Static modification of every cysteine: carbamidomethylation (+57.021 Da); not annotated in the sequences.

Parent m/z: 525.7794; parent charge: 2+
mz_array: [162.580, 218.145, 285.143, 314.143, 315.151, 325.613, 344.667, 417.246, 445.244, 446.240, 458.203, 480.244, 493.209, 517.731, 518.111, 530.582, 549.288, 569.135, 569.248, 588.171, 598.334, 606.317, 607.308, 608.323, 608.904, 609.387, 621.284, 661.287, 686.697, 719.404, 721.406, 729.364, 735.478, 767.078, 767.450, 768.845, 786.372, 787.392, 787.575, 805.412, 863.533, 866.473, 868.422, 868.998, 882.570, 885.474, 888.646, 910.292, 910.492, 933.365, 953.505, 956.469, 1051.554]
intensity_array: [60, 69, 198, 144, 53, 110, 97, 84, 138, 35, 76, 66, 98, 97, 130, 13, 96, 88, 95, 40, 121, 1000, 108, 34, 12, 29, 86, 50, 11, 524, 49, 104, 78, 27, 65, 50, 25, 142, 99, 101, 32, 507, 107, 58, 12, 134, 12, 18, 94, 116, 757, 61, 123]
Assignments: 606.317 y6+, 719.404 y7+ +I, 866.473 y8+ +F, 953.505 y9+ +S, 445.244 b4+, 417.246 a4+
Possible peptides:
1. PSFIGSISSR, 0.90
Modifications: none
Chemical formula: C46H75N13O15
Calculated monoisotopic mass: 1049.5506 Da
Intensity explained: 46%
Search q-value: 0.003
Measured neutral mass: 1049.544 Da
Residues the ladder does not order: G5-R10

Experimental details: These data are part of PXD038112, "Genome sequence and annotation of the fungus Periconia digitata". The sample was prepared from Periconia digitata. Sample conditions: strain: Y3 (CNCM I-4278); material: mycelium. Digested with trypsin. Measurements were performed with timsTOF Pro as the instrument.